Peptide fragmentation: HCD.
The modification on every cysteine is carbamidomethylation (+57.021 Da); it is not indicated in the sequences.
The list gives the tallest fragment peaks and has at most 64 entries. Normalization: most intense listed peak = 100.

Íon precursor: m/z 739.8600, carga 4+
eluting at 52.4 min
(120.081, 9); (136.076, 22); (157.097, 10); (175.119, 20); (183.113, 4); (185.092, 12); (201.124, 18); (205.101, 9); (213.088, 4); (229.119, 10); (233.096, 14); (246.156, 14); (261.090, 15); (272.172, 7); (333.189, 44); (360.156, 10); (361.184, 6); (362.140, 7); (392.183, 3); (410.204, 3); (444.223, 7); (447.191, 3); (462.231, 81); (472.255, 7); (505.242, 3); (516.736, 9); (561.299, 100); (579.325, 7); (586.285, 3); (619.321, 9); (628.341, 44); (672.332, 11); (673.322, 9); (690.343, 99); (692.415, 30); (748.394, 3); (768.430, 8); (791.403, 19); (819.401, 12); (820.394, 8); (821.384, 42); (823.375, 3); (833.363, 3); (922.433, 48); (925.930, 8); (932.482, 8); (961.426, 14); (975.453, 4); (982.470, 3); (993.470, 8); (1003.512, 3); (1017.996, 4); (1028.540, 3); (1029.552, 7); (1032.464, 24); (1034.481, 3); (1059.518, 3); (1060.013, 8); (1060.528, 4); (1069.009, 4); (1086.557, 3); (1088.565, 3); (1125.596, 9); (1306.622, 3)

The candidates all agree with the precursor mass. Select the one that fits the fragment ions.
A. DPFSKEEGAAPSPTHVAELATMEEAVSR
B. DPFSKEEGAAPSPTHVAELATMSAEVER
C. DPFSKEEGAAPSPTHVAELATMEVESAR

C fits best. Matched ions (b and y): 17 for A, 16 for B and 20 for C.

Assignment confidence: strong, 90%
Assigned peaks:
- 120.081: immonium F
- 175.119: y1
- 185.092: a2
- 201.124: internal EV-CO
- 205.101: internal TM-CO
- 213.088: b2
- 229.119: internal EV
- 233.096: internal TM
- 246.156: y2
- 261.090: internal ME
- 333.189: y3
- 360.156: b3
- 362.140: internal TME
- 444.223: y4-H2O
- 447.191: b4
- 462.231: y4
- 516.736: b10^2
- 561.299: y5
- 619.321: internal PSPTHV
- 672.332: y6-H2O
- 673.322: y6-NH3
- 690.343: y6
- 821.384: y7
- 833.363: b7
- 922.433: y8
- 925.930: b18^2
- 961.426: b9
- 975.453: y9-H2O
- 982.470: b19^2
- 993.470: y9
- 1017.996: b20^2
- 1032.464: b10
- 1059.518: b21-H2O^2
- 1060.013: b21-NH3^2
- 1306.622: y12